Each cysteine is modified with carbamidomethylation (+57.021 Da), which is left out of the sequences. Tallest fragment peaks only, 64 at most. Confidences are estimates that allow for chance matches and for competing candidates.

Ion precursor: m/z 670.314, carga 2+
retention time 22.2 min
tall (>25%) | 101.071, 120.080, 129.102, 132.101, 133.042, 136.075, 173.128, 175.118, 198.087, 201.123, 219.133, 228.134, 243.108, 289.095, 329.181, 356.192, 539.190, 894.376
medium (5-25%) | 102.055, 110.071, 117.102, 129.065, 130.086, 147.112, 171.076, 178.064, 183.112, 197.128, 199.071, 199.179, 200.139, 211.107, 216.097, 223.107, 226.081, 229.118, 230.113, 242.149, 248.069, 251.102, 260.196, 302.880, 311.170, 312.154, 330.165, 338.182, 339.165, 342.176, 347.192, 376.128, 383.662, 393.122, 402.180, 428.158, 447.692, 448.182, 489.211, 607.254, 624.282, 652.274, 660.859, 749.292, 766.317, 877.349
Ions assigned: Q immonium (101.071), y1 (132.101), C(cam) immonium (133.042), Y immonium (136.075), y2-H2O (201.123), y2 (219.133), a2 (223.107), b2 (251.102), y3-H2O (329.181), y3-NH3 (330.165), int NQV (342.176), y3 (347.192), int QLN (356.192), int SCQ (376.128), b3-H2O (393.122), int CQL (402.180), int SCQL (489.211), b4 (539.190), a5 (624.282), b5 (652.274), b6-NH3 (749.292), b6 (766.317), b7-NH3 (877.349), b7 (894.376)
First choice: YSCQLNQVQSL
Reliability: confident, 99%
Other possibilities: -
Mods: only the fixed ones; Formula: C56H90N16O20S; Calculated monoisotopic mass: 1338.6238 Da; Explained intensity: 52%; Cleavages seen: 8 of 10; Peptide ends: one end was not made by the enzyme; Order taken from the database: Y1-S2, C3-Q4

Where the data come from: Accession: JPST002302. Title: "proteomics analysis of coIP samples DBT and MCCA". The sample comes from Mus musculus. Sample conditions: genotype: wild type; treatment: anti-MCCA antibody pull-down. Proteins were proteolysed with trypsin. Mass spectrometer: Q Exactive. Fragmentation method: HCD.